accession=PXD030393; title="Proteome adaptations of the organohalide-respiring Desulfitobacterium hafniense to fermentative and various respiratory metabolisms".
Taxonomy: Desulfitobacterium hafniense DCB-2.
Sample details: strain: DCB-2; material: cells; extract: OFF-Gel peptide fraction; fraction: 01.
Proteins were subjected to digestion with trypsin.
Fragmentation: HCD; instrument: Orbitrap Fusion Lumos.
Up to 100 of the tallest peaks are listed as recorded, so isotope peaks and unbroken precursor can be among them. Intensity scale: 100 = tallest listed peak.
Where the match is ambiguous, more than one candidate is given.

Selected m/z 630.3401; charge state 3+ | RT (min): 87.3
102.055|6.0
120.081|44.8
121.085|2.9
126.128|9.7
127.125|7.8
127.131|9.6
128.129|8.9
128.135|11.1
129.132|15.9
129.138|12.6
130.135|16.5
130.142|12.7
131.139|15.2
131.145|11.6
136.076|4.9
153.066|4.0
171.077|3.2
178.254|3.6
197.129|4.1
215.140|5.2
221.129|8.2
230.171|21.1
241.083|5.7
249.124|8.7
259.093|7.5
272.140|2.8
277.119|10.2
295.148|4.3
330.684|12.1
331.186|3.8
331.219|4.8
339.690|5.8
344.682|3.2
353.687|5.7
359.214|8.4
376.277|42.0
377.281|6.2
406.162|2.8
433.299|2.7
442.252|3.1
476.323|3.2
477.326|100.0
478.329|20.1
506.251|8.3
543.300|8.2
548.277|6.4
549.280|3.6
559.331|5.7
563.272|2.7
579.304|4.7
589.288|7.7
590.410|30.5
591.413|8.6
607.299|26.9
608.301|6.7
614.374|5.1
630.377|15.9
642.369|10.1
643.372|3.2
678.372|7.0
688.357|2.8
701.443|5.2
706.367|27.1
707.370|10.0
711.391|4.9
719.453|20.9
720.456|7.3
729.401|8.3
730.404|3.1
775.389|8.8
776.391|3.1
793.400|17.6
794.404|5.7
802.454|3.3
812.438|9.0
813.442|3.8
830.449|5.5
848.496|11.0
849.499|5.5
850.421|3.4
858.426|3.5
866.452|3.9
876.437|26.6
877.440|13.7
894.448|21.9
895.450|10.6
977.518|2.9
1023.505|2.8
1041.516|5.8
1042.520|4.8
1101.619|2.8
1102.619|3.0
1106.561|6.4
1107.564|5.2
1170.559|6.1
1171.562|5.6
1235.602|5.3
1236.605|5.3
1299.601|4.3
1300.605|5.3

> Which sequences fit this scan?
(tmt)-Q(deam)M(ox)TVSTFEEITK(tmt)
Estimated probability: 0.99

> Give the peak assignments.
- immonium E, 102.055
- immonium F, 120.081
- immonium F M+1, 121.085
- tag reporter, 126.128
- tag reporter, 127.125
- tag reporter, 127.131
- tag reporter, 128.129
- tag reporter, 128.135
- tag reporter, 129.132
- tag reporter, 129.138
- tag reporter, 130.135
- tag reporter, 130.142
- tag reporter, 131.139
- tag reporter, 131.145
- internal IT-H2O, 197.129
- internal IT, 215.140
- internal TF-CO, 221.129
- intact tag, 230.171
- internal EE-H2O, 241.083
- internal TF, 249.124
- internal EE, 259.093
- internal FE, 277.119
- a1, 331.219
- b1, 359.214
- y1, 376.277
- y1 M+1, 377.281
- internal FEE, 406.162
- b2-CH4SO, 442.252
- y2, 477.326
- y2 M+1, 478.329
- b2, 506.251
- b3-CH4SO, 543.300
- a3, 579.304
- b3-H2O, 589.288
- y3, 590.410
- y3 M+1, 591.413
- b3, 607.299
- b3 M+1, 608.301
- b4-CH4SO, 642.369
- b4-CH4SO M+1, 643.372
- a4, 678.372
- b4-H2O, 688.357
- y4-H2O, 701.443
- b4, 706.367
- b4 M+1, 707.370
- y4, 719.453
- y4 M+1, 720.456
- b5-CH4SO, 729.401
- b5-CH4SO M+1, 730.404
- b5-H2O, 775.389
- b5-H2O M+1, 776.391
- b5, 793.400
- b5 M+1, 794.404
- b6-CH4SO, 830.449
- y5, 848.496
- y5 M+1, 849.499
- a6, 866.452
- b6-H2O, 876.437
- b6-H2O M+1, 877.440
- b6, 894.448
- b6 M+1, 895.450
- b7-CH4SO, 977.518
- b7-H2O, 1023.505
- b7, 1041.516
- b7 M+1, 1042.520
- b8-CH4SO, 1106.561
- b8-CH4SO M+1, 1107.564
- b8, 1170.559
- b8 M+1, 1171.562
- b9-CH4SO, 1235.602
- b9-CH4SO M+1, 1236.605
- b9, 1299.601
- b9 M+1, 1300.605

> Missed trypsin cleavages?
Count: 0.

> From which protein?
Large ribosomal subunit protein uL2 (rplB, B8G1W9), residues 15 to 26.

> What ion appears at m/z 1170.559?
The annotation at m/z 1170.559 is b8, which stands for the first 8 residues (QMTVSTFE), charge 1+.